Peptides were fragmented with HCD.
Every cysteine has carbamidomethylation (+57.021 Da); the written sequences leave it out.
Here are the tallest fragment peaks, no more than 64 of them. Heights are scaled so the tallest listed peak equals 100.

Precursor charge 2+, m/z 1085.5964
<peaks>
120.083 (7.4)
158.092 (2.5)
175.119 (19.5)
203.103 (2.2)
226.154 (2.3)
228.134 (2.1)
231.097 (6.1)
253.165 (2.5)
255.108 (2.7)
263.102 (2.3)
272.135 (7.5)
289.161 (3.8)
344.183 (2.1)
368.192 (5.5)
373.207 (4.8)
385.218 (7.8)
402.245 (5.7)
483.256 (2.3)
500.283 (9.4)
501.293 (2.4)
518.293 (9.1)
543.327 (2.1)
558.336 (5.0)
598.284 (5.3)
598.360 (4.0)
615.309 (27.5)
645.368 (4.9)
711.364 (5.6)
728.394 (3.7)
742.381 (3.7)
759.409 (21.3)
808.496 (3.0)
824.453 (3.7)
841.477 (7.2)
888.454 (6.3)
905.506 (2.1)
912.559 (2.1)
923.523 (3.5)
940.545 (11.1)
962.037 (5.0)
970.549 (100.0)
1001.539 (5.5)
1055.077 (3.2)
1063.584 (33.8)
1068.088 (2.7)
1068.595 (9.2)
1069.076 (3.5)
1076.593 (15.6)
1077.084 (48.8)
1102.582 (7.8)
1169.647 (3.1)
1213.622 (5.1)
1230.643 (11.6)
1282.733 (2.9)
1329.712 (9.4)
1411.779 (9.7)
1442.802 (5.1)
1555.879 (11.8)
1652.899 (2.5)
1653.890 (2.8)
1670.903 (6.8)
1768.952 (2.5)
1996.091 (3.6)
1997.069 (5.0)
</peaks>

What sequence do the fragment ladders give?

The precursor, m/z 1085.5964 with charge state 2+, has neutral mass 2169.178 Da.

Series: y; read from: C-terminus; start: water plus a proton (19.018):
y1 175.119: +156.101 = R
y2 289.161: +114.042 = N
y3 402.245: +113.084 = L/I
y? 558.336: +156.091 = maybe R, or G + V; order not shown
y? 645.368: +87.032 = S
y? 759.409: +114.041 = N
y? 888.454: +129.045 = E
y? 1001.539: +113.085 = L/I
y? 1102.582: +101.043 = T
y? 1230.643: +128.061 = Q
y? 1329.712: +99.069 = V
y? 1442.802: +113.090 = L/I
y? 1555.879: +113.077 = L/I
y? 1670.903: +115.024 = D
From the final y ion to the whole peptide (MH+): 499.28 = unidentified residues

Reading from the N-terminal end, the b series starts at a proton (1.007):
b2 231.097: +230.090 = maybe E + T, or M + V; order not shown
b3 344.183: +113.086 = L/I
b4 500.283: +156.100 = R
b5 615.309: +115.026 = D
b6 728.394: +113.085 = L/I
b7 841.477: +113.083 = L/I
b8 940.545: +99.068 = V
b9 1068.595: +128.050 = Q
b10 1169.647: +101.052 = T
b11 1282.733: +113.086 = L/I
b12 1411.779: +129.046 = E
b? 1768.952: +357.173 = unidentified residues
End of the b ladder to MH+ - H2O: 383.22 = unidentified residues

These singly charged ions give only part of the sequence: (230.090 Da)LRDLLVQTLENS(156.091 Da)LNR. Any L could be I.

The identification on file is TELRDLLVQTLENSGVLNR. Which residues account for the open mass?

- TE: calculated 230.090, observed 230.090
- GV: calculated 156.090, observed 156.091
The whole peptide comes to 2169.175 Da, against 2169.178 measured.

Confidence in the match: near certain, 99%
Interpreted peaks: y1-NH3 (158.092), y1 (175.119), a2 (203.103), internal VQ (228.134), b2 (231.097), y2-NH3 (272.135), y2 (289.161), b3 (344.183), y3-NH3 (385.218), y3 (402.245), b4-NH3 (483.256), b4 (500.283), y5 (558.336), b5-NH3 (598.284), b5 (615.309), y6 (645.368), b6-NH3 (711.364), b6 (728.394), y7-NH3 (742.381), y7 (759.409), b7-NH3 (824.453), b7 (841.477), y8 (888.454), b8-NH3 (923.523), b8 (940.545), y17-NH3^2+ (962.037), y17^2+ (970.549), y9 (1001.539), b9 (1068.595), p-H2O^2+ (1076.593), p-NH3^2+ (1077.084), y10 (1102.582), b10 (1169.647), y11-NH3 (1213.622), y11 (1230.643), b11 (1282.733), y12 (1329.712), b12 (1411.779), y13 (1442.802), y14 (1555.879), y15-H2O (1652.899), y15-NH3 (1653.890), y15 (1670.903), b16 (1768.952)